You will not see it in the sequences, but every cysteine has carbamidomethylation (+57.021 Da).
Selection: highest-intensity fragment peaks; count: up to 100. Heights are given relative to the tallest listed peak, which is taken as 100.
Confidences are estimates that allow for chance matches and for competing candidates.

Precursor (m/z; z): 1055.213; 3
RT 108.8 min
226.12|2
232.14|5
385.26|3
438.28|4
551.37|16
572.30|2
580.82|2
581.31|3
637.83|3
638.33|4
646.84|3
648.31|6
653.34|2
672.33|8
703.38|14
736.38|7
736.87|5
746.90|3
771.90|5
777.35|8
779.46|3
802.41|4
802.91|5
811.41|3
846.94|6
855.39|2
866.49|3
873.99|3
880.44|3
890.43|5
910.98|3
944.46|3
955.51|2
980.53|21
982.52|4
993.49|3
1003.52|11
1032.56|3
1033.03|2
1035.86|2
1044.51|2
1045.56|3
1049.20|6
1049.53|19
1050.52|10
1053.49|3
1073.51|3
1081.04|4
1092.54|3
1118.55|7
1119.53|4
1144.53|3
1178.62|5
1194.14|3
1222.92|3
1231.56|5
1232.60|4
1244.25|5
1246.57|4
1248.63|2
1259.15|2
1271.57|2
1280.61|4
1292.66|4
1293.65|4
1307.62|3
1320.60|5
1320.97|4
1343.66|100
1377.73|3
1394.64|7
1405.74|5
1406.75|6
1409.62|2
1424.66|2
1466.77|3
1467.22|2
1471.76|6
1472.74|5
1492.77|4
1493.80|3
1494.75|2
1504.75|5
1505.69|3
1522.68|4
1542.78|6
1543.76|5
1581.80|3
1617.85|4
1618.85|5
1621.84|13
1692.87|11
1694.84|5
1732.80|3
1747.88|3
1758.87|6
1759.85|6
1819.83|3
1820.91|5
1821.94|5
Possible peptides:
#1 RPAILPMSNPTNLSEAKPQDLIEWTEGR: 99%
Mods: none
Elemental formula: C138H223N39O44S
Monoisotopic mass: 3162.6132 Da
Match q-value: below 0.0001
Peak identities:
- 226.12: int(PQ)
- 232.14: y(2)+
- 438.28: b(4)+
- 551.37: b(5)+
- 580.82: b(11)-H2O++
- 581.31: b(11)-NH3++
- 637.83: b(12)-H2O++
- 638.33: b(12)-NH3++
- 646.84: b(12)++
- 648.31: y(5)+
- 672.33: y(11)++
- 703.38: b(13)++
- 736.38: y(12)++
- 746.90: b(14)++
- 771.90: y(13)++
- 777.35: y(6)+
- 779.46: b(7)+
- 802.41: b(15)-H2O++
- 802.91: b(15)-NH3++
- 811.41: b(15)++
- 846.94: b(16)++
- 866.49: b(8)+
- 890.43: y(7)+
- 910.98: b(17)++
- 980.53: b(9)+
- 993.49: y(17)++
- 1003.52: y(8)+
- 1049.20: p-H2O+++
- 1049.53: p-NH3+++
- 1081.04: b(20)++
- 1092.54: y(19)++
- 1118.55: y(9)+
- 1178.62: b(11)+
- 1194.14: b(22)++
- 1292.66: b(12)+
- 1343.66: y(11)+
- 1405.74: b(13)+
- 1406.75: b(13)+ iso1
- 1466.77: b(26)++
- 1471.76: y(12)+
- 1492.77: b(14)+
- 1542.78: y(13)+
- 1621.84: b(15)+
- 1692.87: b(16)+
- 1758.87: y(15)+
Likely also present: YQSPIQYSAEYQSPFFR (2+, m/z 1056.00): y(5)+ 653.34, y(7)+ 944.46, y(9)+ 1144.53, y(10)+ 1231.56, y(11)+ 1394.64

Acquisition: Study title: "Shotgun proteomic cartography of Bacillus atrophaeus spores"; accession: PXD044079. This one is from Bacillus atrophaeus ATCC 9372. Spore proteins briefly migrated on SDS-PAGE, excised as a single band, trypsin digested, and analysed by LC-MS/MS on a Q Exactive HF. Experimental condition: strain: ATCC 9372; material: spores; extract: SDS-PAGE single band, trypsin digest. Protein cleavage by trypsin. Measurements were performed with Q Exactive HF as the instrument.